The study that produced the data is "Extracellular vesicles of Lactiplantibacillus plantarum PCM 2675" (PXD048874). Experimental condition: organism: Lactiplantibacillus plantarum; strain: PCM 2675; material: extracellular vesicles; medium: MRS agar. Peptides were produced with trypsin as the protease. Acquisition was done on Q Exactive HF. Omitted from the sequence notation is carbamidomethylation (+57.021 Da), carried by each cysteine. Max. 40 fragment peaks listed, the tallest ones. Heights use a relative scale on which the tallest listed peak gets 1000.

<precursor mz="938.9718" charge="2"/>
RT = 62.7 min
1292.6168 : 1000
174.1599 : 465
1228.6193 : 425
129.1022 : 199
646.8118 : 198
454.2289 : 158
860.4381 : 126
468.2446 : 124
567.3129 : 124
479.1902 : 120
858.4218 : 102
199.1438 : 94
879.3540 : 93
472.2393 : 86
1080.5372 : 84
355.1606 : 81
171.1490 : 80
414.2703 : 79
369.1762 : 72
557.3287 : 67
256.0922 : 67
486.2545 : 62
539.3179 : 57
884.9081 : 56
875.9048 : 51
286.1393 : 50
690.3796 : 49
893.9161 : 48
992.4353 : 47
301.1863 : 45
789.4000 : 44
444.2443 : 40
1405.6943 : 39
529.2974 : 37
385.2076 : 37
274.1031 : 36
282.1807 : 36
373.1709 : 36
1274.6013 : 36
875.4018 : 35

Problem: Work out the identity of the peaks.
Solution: 301.1863 is y3, 414.2703 is y4, 529.2974 is y5, 1080.5372 is y10, 1292.6168 is y12, 646.8118 is y12(2+), 1405.6943 is y13, 199.1438 is b2, 385.2076 is b4, 472.2393 is b5, 129.1022 is y1-18, 1228.6193 is y12-64, 1274.6013 is y12-18, 454.2289 is b5-18, 567.3129 is b6-18, 171.1490 is a2, 444.2443 is a5, 256.0922 is internal EGS-18, 274.1031 is internal EGS, 286.1393 is internal VEG, 373.1709 is internal VEGS

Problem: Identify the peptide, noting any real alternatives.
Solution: VVEGSIPDGYM[Oxidation]ALDIGPK - 0.99

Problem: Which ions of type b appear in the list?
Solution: b2, b4 and b5.

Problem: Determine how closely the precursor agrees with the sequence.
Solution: theoretical_mz=938.9717; error=+0.1 ppm.

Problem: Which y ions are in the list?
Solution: y3, y4, y5, y10, y12 and y13.

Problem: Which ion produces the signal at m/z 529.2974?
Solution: m/z 529.2974 is assigned as y5, that is, the last 5 residues (DIGPK), charge 1+.